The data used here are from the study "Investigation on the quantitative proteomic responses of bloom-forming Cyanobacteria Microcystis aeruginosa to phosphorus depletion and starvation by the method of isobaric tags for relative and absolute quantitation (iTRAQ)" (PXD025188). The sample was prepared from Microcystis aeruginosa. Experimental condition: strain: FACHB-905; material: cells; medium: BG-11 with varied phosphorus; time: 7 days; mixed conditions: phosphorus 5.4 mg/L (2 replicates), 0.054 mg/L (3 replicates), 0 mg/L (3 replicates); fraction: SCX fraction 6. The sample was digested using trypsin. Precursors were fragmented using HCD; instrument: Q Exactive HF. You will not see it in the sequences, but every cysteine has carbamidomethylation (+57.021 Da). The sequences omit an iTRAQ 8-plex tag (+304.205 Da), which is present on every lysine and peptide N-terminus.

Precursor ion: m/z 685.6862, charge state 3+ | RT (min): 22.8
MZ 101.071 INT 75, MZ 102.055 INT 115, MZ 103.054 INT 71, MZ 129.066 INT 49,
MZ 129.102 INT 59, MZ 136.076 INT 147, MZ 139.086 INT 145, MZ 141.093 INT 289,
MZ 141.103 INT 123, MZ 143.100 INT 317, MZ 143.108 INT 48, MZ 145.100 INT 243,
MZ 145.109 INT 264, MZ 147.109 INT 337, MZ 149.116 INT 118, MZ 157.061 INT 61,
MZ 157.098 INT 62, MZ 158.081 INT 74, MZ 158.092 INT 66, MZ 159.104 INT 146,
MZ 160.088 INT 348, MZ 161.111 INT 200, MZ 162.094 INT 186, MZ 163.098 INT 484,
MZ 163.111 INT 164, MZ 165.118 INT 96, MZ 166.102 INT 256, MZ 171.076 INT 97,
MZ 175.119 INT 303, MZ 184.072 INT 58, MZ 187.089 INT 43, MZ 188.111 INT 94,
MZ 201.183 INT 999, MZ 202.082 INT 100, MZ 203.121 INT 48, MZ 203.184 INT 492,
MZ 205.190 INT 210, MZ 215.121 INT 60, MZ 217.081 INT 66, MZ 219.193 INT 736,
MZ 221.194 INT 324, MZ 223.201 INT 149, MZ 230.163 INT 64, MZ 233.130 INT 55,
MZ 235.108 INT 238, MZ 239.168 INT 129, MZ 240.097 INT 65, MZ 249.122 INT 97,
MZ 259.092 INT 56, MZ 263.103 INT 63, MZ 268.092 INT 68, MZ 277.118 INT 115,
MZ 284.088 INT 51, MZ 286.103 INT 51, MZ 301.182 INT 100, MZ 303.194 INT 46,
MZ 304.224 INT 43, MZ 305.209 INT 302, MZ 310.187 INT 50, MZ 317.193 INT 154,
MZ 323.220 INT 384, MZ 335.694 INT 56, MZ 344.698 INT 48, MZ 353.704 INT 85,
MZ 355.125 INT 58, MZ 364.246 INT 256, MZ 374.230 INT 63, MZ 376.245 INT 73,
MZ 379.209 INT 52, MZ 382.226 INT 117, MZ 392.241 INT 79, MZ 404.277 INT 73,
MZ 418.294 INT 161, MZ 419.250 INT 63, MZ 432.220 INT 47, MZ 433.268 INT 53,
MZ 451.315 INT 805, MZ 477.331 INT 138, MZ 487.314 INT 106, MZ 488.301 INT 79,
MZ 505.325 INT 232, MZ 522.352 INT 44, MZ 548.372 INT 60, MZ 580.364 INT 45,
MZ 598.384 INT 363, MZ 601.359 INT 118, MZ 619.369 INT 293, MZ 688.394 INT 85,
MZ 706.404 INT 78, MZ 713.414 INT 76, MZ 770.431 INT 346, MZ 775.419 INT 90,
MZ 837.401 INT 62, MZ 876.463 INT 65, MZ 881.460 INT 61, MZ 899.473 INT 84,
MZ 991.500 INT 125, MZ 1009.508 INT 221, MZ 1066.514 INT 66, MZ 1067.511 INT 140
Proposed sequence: SINSSTDFEGDFK (0.99)
Elemental formula: C76[13C]14H139N21[15N]2O31; Calculated monoisotopic mass: 2054.0418 Da; Intensity explained: 26%; Bond coverage: 10 of 12; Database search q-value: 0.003; Organism: Microcystis aeruginosa; Neutral mass: 2054.037 Da; Specificity: one end was not made by the enzyme
Peaks accounted for:
y1 451.32
y2 598.38
y4 770.43
whole tag 305.21
b3 619.37
a1 364.25
b2 505.33
b7 1009.51
a2 477.33
b7-H2O 991.50
b3-H2O 601.36
Imm-E 102.06
b2-H2O 487.31
b5-H2O 775.42
b4-H2O 688.39
y5 899.47
b1 392.24
b4 706.40
y3 713.41
b6-H2O 876.46
y5-H2O 881.46